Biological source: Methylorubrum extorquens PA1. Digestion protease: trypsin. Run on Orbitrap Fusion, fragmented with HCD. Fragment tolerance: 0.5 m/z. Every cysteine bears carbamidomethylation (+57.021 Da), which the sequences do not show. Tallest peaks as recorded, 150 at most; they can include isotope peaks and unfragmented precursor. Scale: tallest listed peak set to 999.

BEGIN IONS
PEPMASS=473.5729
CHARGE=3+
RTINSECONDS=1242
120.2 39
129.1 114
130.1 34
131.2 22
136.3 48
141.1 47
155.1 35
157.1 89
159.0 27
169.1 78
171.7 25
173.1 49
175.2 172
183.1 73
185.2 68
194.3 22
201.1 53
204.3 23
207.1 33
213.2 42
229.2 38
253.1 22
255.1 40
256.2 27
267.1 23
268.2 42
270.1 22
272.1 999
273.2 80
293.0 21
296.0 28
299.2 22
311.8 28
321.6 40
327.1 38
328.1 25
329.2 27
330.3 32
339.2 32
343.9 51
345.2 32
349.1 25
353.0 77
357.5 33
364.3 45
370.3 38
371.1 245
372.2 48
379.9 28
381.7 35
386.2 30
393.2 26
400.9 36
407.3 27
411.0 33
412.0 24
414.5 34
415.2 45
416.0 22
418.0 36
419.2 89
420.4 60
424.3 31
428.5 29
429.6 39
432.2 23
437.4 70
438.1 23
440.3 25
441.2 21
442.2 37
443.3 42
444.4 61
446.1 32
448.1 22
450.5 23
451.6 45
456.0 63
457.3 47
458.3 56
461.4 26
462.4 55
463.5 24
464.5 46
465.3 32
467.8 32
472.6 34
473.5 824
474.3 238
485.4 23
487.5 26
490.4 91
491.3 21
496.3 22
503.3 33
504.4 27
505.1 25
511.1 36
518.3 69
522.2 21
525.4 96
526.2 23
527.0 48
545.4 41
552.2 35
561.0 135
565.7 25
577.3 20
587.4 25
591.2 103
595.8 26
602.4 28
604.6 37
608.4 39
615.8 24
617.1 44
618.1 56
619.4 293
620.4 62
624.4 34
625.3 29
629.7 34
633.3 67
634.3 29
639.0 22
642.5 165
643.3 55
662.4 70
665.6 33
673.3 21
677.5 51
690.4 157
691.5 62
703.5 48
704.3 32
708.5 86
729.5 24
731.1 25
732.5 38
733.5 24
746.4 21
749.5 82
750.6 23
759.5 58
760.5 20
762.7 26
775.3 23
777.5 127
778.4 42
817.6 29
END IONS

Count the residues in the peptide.
The peptide has 13 residues.

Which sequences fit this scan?
RAVYEASPASDPR
Assignment confidence: very strong, 99%

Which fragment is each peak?
a1: 129.1
y1: 175.2
y2: 272.1
b4: 490.4
b4 isotope: 491.3
y5: 545.4
b5: 619.4
b5 isotope: 620.4
y6: 642.5
y6 isotope: 643.3
b6: 690.4
b6 isotope: 691.5
b7: 777.5
b7 isotope: 778.4

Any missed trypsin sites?
The sequence shows 1: after R1.